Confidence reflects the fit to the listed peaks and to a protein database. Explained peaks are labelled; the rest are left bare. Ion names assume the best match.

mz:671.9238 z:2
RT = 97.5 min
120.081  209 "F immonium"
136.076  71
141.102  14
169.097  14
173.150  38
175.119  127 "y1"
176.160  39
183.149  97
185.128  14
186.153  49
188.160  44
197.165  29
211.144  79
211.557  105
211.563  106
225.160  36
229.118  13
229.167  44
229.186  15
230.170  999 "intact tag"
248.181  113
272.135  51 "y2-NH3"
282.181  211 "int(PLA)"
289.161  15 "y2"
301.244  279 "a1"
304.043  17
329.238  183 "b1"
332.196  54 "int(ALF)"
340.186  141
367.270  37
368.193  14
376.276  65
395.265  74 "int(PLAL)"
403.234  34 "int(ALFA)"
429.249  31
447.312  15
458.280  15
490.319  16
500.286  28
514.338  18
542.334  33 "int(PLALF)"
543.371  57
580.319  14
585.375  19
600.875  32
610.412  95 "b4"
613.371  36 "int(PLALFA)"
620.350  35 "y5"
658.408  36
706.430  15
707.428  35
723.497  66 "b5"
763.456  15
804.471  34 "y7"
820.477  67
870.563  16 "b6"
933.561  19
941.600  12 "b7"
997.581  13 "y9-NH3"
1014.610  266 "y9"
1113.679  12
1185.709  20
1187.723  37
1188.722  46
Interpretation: (tmt)-VPLALFALNR
Match confidence: confident, 99%
Modifications: a TMT 6/10/11-plex tag on the N-terminus
Matched intensity: 62%
Bond coverage: 8 of 9
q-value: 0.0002
Organism: Mus musculus
Observed mass: 1341.833 Da
Residues the ladder does not order: P2-L3

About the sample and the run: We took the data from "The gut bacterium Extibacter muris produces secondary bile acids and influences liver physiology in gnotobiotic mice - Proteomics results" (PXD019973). Species: Mus musculus. Sample details: material: liver. Digestion enzyme: trypsin. Spectra from Q Exactive HF.